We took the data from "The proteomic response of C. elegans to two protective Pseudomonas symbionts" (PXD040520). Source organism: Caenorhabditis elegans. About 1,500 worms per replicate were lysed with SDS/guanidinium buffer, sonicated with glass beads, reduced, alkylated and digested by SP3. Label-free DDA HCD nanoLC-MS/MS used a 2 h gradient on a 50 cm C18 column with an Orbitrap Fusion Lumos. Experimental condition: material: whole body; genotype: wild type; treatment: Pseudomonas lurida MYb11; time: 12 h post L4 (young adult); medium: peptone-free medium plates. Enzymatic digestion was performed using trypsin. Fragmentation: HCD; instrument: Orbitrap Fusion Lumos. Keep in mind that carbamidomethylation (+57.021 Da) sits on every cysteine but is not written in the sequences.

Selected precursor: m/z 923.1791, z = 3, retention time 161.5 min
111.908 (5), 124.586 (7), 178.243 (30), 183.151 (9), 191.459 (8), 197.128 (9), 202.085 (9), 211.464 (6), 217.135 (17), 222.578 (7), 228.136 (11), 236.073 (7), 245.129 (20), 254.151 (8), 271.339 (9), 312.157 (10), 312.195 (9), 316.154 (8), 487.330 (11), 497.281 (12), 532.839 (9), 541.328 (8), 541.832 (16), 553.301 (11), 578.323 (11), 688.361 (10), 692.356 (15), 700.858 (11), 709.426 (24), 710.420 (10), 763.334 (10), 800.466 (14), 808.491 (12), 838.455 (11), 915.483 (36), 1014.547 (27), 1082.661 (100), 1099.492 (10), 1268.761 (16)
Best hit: TPIFVELDVGQNSVSVPGTVAAVLVQK (fairly confident, 90%)
PTMs: none | Theoretical neutral mass: 2766.5167 Da | Matched intensity: 41% | Source protein: Protein clpf-1 (clpf-1, P52874) | Protein positions: 144-170 | Residues the ladder does not order: T1-I3, F4-L7, G10-V14, S15-V16, P17-V23, L24-K27
Explained peaks: 1082.661 y(11); 915.483 b(8); 1014.547 b(9); 541.832 y(11)++; 1268.761 y(13); 800.466 b(7); 487.330 y(4); 312.195 b(3); 254.151 int. VPG